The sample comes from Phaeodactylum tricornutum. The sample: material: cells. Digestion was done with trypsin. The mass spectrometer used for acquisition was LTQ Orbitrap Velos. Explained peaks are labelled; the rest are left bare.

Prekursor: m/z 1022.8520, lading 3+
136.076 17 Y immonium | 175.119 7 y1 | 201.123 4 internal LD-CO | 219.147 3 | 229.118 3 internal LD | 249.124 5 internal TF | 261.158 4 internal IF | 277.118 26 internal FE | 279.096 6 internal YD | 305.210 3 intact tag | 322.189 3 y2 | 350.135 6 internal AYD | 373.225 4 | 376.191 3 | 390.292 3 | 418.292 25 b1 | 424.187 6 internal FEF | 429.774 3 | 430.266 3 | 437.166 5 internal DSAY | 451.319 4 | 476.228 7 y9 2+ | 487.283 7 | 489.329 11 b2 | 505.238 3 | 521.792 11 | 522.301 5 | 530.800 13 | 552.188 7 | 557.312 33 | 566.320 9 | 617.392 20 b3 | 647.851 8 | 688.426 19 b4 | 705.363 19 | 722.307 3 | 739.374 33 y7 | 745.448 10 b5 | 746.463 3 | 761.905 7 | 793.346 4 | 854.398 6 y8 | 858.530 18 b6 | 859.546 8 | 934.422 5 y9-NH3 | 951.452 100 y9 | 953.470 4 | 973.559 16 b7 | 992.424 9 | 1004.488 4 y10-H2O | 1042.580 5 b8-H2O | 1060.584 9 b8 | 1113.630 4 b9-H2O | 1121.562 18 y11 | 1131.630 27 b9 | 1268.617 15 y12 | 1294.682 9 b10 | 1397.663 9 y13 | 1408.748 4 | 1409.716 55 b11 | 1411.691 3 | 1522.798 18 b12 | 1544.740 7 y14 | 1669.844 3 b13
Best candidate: [iTRAQ8plex]-IAQAGLDSAYDIFEFVAPDGSATTFR
Estimated confidence: very high, 99%
Also possible: -
Mods: an iTRAQ 8-plex tag on the N-terminus | Formula: C132[13C]7H208N33[15N]O44 | Monoisotopic mass: 3065.5289 Da | Precursor mass error: +1.7 ppm | Backbone bonds with an ion: 20 of 25 | Protein match: very-long-chain (3R)-3-hydroxyacyl-CoA dehydratase (PHATRDRAFT_44831, B7FVT1) | Position in protein: 295-320 | Observed mass: 3065.534 Da | Residues the ladder does not order: V16-A17, G20-T24